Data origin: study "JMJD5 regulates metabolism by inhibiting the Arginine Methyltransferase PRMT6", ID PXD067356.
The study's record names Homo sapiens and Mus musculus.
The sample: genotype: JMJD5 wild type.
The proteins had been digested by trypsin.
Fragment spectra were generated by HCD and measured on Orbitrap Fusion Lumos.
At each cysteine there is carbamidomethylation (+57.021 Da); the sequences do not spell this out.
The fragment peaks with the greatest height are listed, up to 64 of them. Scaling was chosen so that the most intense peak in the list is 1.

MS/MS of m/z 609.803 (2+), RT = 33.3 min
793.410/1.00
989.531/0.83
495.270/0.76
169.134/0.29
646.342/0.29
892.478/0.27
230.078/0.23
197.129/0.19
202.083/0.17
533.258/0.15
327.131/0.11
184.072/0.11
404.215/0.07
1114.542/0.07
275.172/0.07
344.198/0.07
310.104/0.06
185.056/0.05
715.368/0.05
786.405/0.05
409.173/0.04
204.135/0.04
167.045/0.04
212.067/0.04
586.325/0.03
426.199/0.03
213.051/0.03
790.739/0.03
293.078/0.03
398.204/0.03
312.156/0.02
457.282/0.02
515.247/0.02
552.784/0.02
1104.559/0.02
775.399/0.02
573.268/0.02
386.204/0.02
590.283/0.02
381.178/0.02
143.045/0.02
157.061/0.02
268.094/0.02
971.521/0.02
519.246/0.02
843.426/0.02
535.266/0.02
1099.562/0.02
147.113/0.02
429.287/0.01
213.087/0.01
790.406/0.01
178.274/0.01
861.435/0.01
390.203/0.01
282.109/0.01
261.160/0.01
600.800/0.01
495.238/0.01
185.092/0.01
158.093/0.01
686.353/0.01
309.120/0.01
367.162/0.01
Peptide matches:
  NDPVFLEEAGK, 99%
Mods: none; Calculated monoisotopic mass: 1217.5928 Da; Share of listed intensity explained: 89%; Cleavages seen: 10 of 10; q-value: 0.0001; Protein: Fanconi anemia group J protein (BRIP1, Q9BX63); Position in protein: 969-979; Precursor neutral mass: 1217.591 Da
Peak identities: y7 at 793.410 | y9 at 989.531 | y9^2 at 495.270 | internal PV-CO at 169.134 | y6 at 646.342 | y8 at 892.478 | b2 at 230.078 | internal PV at 197.129 | a2 at 202.083 | y5 at 533.258 | b3 at 327.131 | y4 at 404.215 | y3 at 275.172 | internal PVF at 344.198 | b3-NH3 at 310.104 | internal PVFLEE at 715.368 | b4-NH3 at 409.173 | y2 at 204.135 | b2-H2O at 212.067 | internal PVFLE at 586.325 | b4 at 426.199 | b2-NH3 at 213.051 | a4 at 398.204 | internal DPV at 312.156 | internal PVFL at 457.282 | y5-H2O at 515.247 | y10^2 at 552.784 | y10 at 1104.559 | y7-H2O at 775.399 | b5 at 573.268 | y4-H2O at 386.204 | y9-H2O at 971.521 | internal FLEE at 519.246 | y1 at 147.113 | internal DP at 213.087 | internal FLE at 390.203 | internal FL at 261.160 | prec-H2O^2 at 600.800 | internal DP-CO at 185.092 | b6 at 686.353 | b3-H2O at 309.120